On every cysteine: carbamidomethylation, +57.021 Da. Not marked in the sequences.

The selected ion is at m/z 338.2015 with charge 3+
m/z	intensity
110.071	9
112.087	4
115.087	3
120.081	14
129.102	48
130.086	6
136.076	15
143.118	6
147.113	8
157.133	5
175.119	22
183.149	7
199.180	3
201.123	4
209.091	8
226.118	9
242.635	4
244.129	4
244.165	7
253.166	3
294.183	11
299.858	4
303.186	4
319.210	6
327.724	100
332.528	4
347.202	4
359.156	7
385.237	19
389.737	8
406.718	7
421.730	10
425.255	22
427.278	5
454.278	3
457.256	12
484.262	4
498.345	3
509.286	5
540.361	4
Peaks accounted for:
112.087 → R-NH3 immonium
175.119 → y1
226.118 → b2-H2O
244.129 → b2
299.858 → y7+++
319.210 → y5-NH3++
327.724 → y5++
332.528 → parent-NH3+++
359.156 → b3
385.237 → y6++
427.278 → y3-NH3
540.361 → y4-NH3
Ranking:
- DKDPILRR | 85%
Molecular formula: C43H77N15O13; Error: +0.1 ppm; Explained intensity: 44%; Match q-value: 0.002; From protein: 26S proteasome non-ATPase regulatory subunit 1 (PSMD1, Q99460)

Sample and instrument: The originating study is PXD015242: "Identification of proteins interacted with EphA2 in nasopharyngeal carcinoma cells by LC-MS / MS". The sample was sourced from Homo sapiens. Conditions of this sample: strain: 5-8F nasopharyngeal carcinoma cell line; material: cell lysate; health: nasopharyngeal carcinoma; extract: anti-EphA2 co-immunoprecipitate, SDS-PAGE in-gel tryptic digest. Proteins were subjected to digestion with trypsin. Note that the data were acquired on Q Exactive with HCD fragmentation.